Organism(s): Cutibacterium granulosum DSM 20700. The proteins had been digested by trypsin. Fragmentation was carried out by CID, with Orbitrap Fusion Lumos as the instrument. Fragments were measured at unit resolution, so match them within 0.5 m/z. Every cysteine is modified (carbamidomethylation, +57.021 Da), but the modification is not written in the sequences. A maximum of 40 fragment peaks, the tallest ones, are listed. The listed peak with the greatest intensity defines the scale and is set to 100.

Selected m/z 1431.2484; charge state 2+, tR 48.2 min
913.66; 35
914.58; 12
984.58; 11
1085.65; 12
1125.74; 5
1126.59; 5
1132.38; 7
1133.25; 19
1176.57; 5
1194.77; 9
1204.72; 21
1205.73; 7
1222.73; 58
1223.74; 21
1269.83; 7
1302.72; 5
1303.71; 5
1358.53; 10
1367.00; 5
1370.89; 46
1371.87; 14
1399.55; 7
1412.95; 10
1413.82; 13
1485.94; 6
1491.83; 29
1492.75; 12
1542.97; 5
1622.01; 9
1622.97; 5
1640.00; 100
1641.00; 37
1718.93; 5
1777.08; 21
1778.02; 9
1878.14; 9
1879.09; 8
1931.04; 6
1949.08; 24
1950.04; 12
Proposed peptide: KHIIEEYATHPGDTGSPDVQIALLTR (90%)
Theoretical neutral mass: 2860.4719 Da; Matched intensity: 86%; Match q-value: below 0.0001; Species: Cutibacterium granulosum
Interpreted peaks:
913.66,y8
914.58,y8 isotope
984.58,b8
1085.65,b9
1125.74,y10
1194.77,a10 or y11-H2O
1204.72,b10-H2O
1222.73,b10
1223.74,b10 isotope
1269.83,y12
1302.72,b11-NH3
1303.71,b11-NH3 isotope
1358.53,y25-H2O(2+)
1370.89,y13
1371.87,y13 isotope
1485.94,y14
1491.83,b13
1492.75,b13 isotope
1542.97,y15
1622.01,y16-H2O
1640.00,y16
1641.00,y16 isotope
1718.93,b16-H2O
1777.08,y17
1778.02,y17 isotope
1878.14,y18
1879.09,y18 isotope
1949.08,y19
1950.04,y19 isotope